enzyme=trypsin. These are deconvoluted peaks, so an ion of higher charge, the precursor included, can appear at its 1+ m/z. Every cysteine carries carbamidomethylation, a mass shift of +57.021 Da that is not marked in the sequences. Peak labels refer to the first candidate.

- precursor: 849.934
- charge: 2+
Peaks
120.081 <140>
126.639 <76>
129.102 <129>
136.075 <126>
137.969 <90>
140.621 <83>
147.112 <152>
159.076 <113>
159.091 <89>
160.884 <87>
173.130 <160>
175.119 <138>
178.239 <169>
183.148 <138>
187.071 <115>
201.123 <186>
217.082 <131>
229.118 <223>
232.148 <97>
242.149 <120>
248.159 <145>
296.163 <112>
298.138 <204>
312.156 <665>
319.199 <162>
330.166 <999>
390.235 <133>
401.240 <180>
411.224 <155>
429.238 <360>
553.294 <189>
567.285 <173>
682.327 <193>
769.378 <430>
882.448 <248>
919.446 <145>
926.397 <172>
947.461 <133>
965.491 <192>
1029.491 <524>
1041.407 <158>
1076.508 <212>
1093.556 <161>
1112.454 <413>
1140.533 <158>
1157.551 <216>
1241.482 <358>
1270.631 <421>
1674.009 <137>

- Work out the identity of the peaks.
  [(147.11, "y1 +K"), (248.16, "y2 +T"), (319.20, "y3 +A"), (390.24, "y4 +A"), (553.29, "y5 +Y"), (682.33, "y6 +E"), (769.38, "y7 +S"), (882.45, "y8 +L"), (1029.49, "y9 +M(+15.99)"), (1157.55, "y10 +Q"), (1270.63, "y11 +L"), (229.12, "b2 +LD"), (330.17, "b3 +T"), (429.24, "b4 +V"), (129.10, "y1-H2O"), (965.49, "y9-CH4SO"), (1093.56, "y10-CH4SO"), (1140.53, "y10-NH3"), (312.16, "b3-H2O"), (411.22, "b4-H2O"), (201.12, "a2"), (401.24, "a4"), (217.08, "internal DT"), (242.15, "internal LQ"), (136.08, "immonium Y")]

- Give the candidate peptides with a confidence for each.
  LDTVLQM(+15.99)LSEYAATK (99%)

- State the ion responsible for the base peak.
  The ion observed at m/z 330.166 is b3. It represents the first 3 residues (LDT), charge 1+.

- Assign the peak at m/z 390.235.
  The ion observed at m/z 390.235 is y4. It represents the last 4 residues (AATK), charge 1+.

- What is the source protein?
  Piwi-like protein Siwi (LOC113497222, A0A7E5VWI4, Trichoplusia ni), residues 319 to 333.